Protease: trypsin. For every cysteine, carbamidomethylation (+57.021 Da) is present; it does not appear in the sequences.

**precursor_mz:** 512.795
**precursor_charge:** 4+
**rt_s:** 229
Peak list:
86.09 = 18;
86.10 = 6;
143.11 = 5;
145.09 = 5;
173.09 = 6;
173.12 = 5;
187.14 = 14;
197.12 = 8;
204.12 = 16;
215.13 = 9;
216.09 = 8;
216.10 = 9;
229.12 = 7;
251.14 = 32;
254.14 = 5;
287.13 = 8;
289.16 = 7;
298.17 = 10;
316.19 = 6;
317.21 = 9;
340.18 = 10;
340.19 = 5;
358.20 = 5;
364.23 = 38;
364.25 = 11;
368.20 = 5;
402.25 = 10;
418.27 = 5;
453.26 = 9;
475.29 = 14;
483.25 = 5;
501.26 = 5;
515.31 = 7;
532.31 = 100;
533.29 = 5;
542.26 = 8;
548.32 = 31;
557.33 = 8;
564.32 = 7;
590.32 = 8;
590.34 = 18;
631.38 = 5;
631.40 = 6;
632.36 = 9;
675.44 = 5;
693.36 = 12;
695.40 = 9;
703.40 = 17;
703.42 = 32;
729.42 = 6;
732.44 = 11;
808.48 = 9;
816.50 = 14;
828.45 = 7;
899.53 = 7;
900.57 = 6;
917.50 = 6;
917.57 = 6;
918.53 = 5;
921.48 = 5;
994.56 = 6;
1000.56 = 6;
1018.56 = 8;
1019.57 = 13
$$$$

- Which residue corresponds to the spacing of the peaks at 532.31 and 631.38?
  Gap: 99.07 | Match: valine (V) | Residue mass: 99.07

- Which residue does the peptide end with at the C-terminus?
  Lysine [K].

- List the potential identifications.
  LHLPEILTLTANTVGGTLGK
Match probability: 0.99
Competing matches: none found

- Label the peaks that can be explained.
  y6 = 532.31 | b3 = 364.23 | b6 = 703.42 | b2 = 251.14 | immonium L/I = 86.09 | b7 = 816.50 | y5 = 475.29 | y8 = 732.44 | y3 = 317.21 | int. NT = 216.10 | b5 = 590.32 | b10-H2O^2 = 557.33 | y11 = 1018.56 | int. TAN = 287.13 | y18^2 = 899.53 | y9-H2O = 828.45 | y10 = 917.50 | y11-H2O = 1000.56 | b8 = 917.57 | y7^2 = 316.19 | y7 = 631.38 | y11-NH3^2 = 501.26 | y8-NH3^2 = 358.20 | y4 = 418.27